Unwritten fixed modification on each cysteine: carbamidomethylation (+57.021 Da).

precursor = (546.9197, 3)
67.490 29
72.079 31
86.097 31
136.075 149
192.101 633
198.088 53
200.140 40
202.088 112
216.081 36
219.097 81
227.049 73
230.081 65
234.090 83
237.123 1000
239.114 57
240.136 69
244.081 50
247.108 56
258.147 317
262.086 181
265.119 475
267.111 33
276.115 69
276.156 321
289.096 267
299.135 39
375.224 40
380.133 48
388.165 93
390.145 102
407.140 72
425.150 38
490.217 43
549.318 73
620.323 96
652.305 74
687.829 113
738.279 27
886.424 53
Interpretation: YTCQVTHEGSTVEK
P(correct): 90%
Chemical formula: C68H107N19O26S; Monoisotopic mass: 1637.7355 Da; Precursor error: +1.1 ppm; Matched intensity: 66%; Cleavages seen: 6 of 13; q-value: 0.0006
Peaks accounted for: 72.079 immonium V, 136.075 immonium Y, 234.090 int. TC-28, 237.123 a2, 239.114 int. TH, 247.108 b2-18, 258.147 y2-18, 262.086 int. TC, 265.119 b2, 267.111 int. HE, 276.156 y2, 289.096 int. CQ, 375.224 y3, 388.165 int. CQV, 390.145 int. TCQ, 407.140 b3-18, 425.150 b3, 620.323 y6, 886.424 y8

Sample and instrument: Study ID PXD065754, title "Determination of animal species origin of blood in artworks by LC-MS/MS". Sample conditions: extract: tryptic peptide digest. Protein digestion was performed with trypsin. Instrument of acquisition: timsTOF HT.